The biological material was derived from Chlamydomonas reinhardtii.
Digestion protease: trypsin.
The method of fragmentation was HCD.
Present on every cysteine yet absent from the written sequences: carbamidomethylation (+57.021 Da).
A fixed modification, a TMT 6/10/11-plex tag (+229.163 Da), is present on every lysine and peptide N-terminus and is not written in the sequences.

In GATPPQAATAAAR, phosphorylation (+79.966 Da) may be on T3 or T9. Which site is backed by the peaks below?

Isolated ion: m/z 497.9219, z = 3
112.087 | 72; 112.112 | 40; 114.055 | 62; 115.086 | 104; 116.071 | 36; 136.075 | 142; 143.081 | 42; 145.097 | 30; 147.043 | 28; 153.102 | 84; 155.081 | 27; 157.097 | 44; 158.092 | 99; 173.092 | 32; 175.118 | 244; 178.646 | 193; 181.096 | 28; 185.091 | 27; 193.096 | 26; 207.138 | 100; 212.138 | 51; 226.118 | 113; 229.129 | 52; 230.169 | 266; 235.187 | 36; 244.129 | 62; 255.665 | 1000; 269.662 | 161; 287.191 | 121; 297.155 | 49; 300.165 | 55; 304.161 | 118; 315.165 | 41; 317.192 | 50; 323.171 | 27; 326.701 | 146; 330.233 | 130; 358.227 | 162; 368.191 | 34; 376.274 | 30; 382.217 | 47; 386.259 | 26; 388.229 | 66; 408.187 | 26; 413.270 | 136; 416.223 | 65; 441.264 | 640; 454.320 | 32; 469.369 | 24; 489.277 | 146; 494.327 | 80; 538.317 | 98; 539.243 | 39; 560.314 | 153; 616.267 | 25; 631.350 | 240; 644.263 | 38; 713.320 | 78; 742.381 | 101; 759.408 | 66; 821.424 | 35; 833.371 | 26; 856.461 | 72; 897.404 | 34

The peptide is GAT[+79.9663]PPQAATAAAR; the site is T3. Ion evidence (y(5) at 489.277, y(6) at 560.314 and y(7) at 631.350) fits T3, not T9.

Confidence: 99%
Fragment assignments:
175.118  y(1) +R
317.192  y(3) +AA
388.229  y(4) +A
489.277  y(5) +T
560.314  y(6) +A
631.350  y(7) +A
759.408  y(8) +Q
856.461  y(9) +P
287.191  b(1) +G
358.227  b(2) +A
539.243  b(3) +T[+79.9663]
158.092  y(1)-NH3
229.129  y(2)-NH3
300.165  y(3)-NH3
742.381  y(8)-NH3
441.264  b(3)-H3PO4
538.317  b(4)-H3PO4
330.233  a(2)
226.118  int(AAT-H2O)
244.129  int(AAT)
297.155  int(PQA)
315.165  int(AATA)
323.171  int(PPQ)
368.191  int(PQAA)
112.087  imm(R-NH3)
230.169  intact tag